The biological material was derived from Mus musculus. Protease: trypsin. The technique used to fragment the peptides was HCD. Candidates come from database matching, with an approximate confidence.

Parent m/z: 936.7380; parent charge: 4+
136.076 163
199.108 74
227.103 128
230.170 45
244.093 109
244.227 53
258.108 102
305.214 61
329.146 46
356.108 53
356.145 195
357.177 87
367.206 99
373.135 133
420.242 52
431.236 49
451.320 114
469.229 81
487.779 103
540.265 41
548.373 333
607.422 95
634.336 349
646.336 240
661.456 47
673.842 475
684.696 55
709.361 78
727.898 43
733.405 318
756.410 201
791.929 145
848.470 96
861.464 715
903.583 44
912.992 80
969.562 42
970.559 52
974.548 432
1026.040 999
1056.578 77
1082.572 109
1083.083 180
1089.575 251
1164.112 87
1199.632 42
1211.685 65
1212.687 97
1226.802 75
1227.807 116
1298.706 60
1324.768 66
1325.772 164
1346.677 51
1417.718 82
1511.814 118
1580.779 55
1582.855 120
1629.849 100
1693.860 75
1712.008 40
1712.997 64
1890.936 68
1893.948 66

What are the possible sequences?
* [TMTpro]-DVDVQIDQEAYLPEEIAGGVEIYNGDRK[TMTpro] [99%]

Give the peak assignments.
136.076 -> imm(Y) | 199.108 -> int(PE-CO) | 227.103 -> int(PE) | 244.093 -> int(DQ) | 258.108 -> int(QE) | 305.214 -> intact tag | 329.146 -> int(QEA) | 356.145 -> int(PEE) | 357.177 -> int(QID) | 373.135 -> int(DQE) | 420.242 -> b_1 | 451.320 -> y_1 | 469.229 -> int(LPEE) | 540.265 -> int(PEEIA) | 607.422 -> y_2 | 634.336 -> b_3 | 727.898 -> y_10²⁺ | 733.405 -> b_4 | 756.410 -> y_11²⁺ | 791.929 -> y_12²⁺ | 848.470 -> y_13²⁺ | 861.464 -> b_5 | 912.992 -> y_14²⁺ | 974.548 -> b_6 | 1026.040 -> y_16²⁺ | 1056.578 -> y_6 | 1089.575 -> b_7 | 1164.112 -> y_18²⁺ | 1199.632 -> y_19²⁺ | 1298.706 -> y_8 | 1346.677 -> b_9 | 1417.718 -> b_10 | 1511.814 -> y_11 | 1580.779 -> b_11 | 1582.855 -> y_12 | 1693.860 -> b_12

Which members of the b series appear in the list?
b1, b3, b4, b5, b6, b7, b9, b10, b11 and b12.

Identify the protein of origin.
V-type proton ATPase subunit E 1 (Atp6v1e1, P50518), residues 162 to 189.

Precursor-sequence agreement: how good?
By calculation the m/z is 936.7370, which means an error of +1.1 ppm.